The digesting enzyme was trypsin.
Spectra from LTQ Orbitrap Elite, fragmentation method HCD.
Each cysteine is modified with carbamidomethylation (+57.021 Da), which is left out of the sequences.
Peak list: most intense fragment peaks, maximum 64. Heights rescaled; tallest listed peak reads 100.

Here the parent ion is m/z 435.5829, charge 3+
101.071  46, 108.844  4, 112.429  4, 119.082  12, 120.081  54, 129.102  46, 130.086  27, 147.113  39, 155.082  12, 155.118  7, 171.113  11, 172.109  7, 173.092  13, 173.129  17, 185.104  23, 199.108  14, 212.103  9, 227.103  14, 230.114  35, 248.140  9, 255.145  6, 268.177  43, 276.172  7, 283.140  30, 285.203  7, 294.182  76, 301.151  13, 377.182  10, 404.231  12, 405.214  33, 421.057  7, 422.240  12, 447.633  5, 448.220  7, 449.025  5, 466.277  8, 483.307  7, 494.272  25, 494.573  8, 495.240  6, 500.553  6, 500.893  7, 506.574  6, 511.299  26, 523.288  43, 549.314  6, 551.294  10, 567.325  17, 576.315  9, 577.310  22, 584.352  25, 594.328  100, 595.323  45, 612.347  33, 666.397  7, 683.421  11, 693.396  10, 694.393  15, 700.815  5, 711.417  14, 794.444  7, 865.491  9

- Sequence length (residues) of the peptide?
  Number of residues: 11.

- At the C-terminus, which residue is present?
  Lysine [K].

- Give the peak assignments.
  147.113  y1
294.182  y2
422.240  y3
523.288  y4
594.328  y5
693.396  y6
794.444  y7
285.203  b2
511.299  b4
612.347  b5
711.417  b6
129.102  y1-H2O
130.086  y1-NH3
276.172  y2-H2O
404.231  y3-H2O
405.214  y3-NH3
576.315  y5-H2O
268.177  b2-NH3
494.272  b4-NH3
595.323  b5-NH3
694.393  b6-NH3
865.491  b8-H2O
483.307  a4
584.352  a5
683.421  a6
155.082  internal-AT-H2O
171.113  internal-VA
173.092  internal-AT
199.108  internal-PE-CO
212.103  internal-TQ-H2O
227.103  internal-PE
230.114  internal-TQ
283.140  internal-ATQ-H2O
301.151  internal-ATQ
377.182  internal-TQF
448.220  internal-ATQF
101.071  imm. Q
120.081  imm. F

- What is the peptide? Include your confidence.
  KRPETVATQFK 0.99

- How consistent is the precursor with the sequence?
  Calculated m/z: 435.5822; error: +1.6 ppm.

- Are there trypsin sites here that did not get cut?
  The enzyme failed to cut after K1, giving a count of 1.